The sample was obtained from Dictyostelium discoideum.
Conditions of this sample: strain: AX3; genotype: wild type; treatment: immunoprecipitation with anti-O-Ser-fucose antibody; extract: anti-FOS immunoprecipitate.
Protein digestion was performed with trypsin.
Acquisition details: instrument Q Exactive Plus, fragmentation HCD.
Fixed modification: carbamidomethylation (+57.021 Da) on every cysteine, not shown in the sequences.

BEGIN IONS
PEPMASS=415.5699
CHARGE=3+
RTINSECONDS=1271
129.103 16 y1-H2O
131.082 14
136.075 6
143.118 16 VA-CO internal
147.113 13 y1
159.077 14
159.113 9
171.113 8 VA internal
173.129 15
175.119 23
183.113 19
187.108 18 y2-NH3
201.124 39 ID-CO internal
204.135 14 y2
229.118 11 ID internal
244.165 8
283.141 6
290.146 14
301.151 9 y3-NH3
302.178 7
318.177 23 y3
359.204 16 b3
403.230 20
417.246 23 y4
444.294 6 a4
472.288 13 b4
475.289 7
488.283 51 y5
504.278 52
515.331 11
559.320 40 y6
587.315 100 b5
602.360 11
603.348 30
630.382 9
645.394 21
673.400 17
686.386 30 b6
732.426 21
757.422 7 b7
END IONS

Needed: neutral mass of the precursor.
First m/z − 1.00728, then × 3: 1243.688 Da.

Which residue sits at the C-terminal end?
The residue is lysine (K).

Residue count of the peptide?
Number of residues: 12.

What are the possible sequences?
RTTIDVAAVNGK
Probability correct: 99%

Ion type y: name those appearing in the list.
y1, y2, y3, y4, y5 and y6.

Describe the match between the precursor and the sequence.
The m/z calculates to 415.5701, so the error is -0.5 ppm.

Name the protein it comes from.
Large ribosomal subunit protein eL28 (rpl28, Q9GS21), residues 46 to 57.